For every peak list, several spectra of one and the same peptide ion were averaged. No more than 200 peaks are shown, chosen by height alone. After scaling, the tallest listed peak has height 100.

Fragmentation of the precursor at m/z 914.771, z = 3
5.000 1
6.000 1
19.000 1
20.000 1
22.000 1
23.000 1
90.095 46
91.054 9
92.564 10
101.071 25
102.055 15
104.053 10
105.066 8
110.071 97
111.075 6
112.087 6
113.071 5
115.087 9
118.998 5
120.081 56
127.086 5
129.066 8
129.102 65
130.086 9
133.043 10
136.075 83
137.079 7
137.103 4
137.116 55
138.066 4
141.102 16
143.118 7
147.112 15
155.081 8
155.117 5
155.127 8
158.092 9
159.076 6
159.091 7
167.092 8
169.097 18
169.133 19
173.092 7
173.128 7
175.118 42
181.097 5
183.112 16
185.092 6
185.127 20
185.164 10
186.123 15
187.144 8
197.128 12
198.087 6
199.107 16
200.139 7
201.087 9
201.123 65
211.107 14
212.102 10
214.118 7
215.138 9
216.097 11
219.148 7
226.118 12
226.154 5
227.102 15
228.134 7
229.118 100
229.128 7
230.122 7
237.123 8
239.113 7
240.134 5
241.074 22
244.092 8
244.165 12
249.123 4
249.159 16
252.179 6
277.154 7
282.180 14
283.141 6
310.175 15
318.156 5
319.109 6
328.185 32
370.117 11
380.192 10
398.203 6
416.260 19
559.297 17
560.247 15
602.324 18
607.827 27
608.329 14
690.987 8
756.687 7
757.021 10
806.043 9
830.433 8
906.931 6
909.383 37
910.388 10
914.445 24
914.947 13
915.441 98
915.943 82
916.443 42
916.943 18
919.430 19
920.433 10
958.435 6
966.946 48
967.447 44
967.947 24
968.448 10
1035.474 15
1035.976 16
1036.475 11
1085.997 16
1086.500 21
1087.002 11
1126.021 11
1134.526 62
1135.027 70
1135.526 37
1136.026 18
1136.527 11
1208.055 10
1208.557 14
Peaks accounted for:
y1+ +R: 175.118
y4+ +AVA: 416.260
y6+ +GE: 602.324
y8+ +VE: 830.433
y11++ +VER: 607.827
y18++: 966.946
y19++ +H: 1035.474
y20++ +T: 1085.997
y21++ +P: 1134.526
y22++ +F: 1208.055
b2+ +EV: 229.118
b3+ +V: 328.185
y1-NH3+: 158.092
y2-NH3+: 229.128
y17-NH3++: 906.931
y18-NH3++: 958.435
y21-NH3++: 1126.021
b2-H2O+: 211.107
b3-H2O+: 310.175
a1+: 102.055
a2+: 201.123
PV-CO internal: 169.133
EA-CO internal: 173.092
PT-H2O internal: 181.097
PV internal: 197.128
PT internal: 199.107
EA internal: 201.087
TH internal: 239.113
HC internal: 241.074
H immonium: 110.071
R-NH3 immonium: 112.087
F immonium: 120.081
C(cam) immonium: 133.043
H immonium M+1: 111.075
b2+ M+1: 230.122
y11++ M+1: 608.329
y18++ M+1: 967.447
y18++ M+2: 967.947
y18++ M+3: 968.448
y19++ M+1: 1035.976
y19++ M+2: 1036.475
y20++ M+1: 1086.500
y20++ M+2: 1087.002
y21++ M+1: 1135.027
y21++ M+2: 1135.526
y21++ M+3: 1136.026
y22++ M+1: 1208.557
Sequence: EVVFPTHCPVC[Carbamidomethyl]GSDVERVEGEAVAR
Probability: 90%
Mods: carbamidomethylation on C11
Share of listed intensity explained: 48%
Residues whose order the peaks leave open: E1-V2, C8-D14, V15-R17, V18-E19, G20-E21, A22-A24

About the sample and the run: The specimen is from Escherichia coli. Precursor fragmentation: HCD.